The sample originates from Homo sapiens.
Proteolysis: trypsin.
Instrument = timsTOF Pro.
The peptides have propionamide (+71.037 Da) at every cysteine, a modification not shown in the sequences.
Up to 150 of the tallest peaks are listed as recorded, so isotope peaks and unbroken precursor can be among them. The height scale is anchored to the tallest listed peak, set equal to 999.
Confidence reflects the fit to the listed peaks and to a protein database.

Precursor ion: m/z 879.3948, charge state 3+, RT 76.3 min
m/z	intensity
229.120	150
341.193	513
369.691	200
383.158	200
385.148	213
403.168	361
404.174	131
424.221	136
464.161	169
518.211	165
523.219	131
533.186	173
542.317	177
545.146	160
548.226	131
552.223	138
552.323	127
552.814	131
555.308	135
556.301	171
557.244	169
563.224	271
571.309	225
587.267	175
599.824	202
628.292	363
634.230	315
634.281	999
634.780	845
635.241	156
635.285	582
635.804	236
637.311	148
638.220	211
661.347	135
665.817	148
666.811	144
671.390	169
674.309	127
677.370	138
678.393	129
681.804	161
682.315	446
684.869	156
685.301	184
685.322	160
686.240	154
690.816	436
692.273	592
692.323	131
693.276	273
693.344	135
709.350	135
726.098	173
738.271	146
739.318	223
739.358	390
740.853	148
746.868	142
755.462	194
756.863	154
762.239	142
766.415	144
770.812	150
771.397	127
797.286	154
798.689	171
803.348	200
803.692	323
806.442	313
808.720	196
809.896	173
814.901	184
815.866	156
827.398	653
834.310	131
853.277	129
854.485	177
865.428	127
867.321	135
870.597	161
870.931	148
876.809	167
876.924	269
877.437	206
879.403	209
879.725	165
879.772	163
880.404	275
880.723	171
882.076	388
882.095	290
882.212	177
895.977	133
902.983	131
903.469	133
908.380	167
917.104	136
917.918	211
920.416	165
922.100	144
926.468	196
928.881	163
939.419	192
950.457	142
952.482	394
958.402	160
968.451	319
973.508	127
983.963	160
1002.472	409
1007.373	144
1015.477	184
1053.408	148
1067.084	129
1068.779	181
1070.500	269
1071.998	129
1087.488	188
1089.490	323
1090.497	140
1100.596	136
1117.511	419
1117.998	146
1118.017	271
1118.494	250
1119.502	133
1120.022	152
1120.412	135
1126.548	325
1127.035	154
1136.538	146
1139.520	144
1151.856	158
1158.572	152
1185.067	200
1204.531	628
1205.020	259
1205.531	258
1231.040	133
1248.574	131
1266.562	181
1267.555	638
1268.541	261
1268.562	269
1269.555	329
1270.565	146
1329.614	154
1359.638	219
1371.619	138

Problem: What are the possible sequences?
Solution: {"DLCGCYSVSSVLPGCAEPWN(+0.98)HGK": "95%"}

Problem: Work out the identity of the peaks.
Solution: b2 = 229.120, y3 = 341.193, b3-H2O = 385.148, b3 = 403.168, b3 iso1 = 404.174, y9^2 = 557.244, b5 = 634.230, y11^2 = 634.281, y11^2 iso1 = 634.780, y11^2 iso2 = 635.285, y12-H2O^2 = 681.804, y12-NH3^2 = 682.315, y12^2 = 690.816, y6 = 739.358, b6 = 797.286, y15^2 = 827.398, y16^2 = 876.924, y8 = 939.419, y20^2 = 1117.511, y20^2 iso1 = 1118.017, y21^2 = 1204.531, y11 = 1267.555, y11 iso1 = 1268.562, y11 iso2 = 1269.555, y11 iso3 = 1270.565

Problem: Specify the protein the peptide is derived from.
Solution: Immunoglobulin heavy constant alpha 1 (IGHA1, P01876), residues 178 to 200.

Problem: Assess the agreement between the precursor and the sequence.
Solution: Computed m/z 879.3908, giving +4.6 ppm error.

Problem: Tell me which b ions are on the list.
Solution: b2, b3, b5 and b6.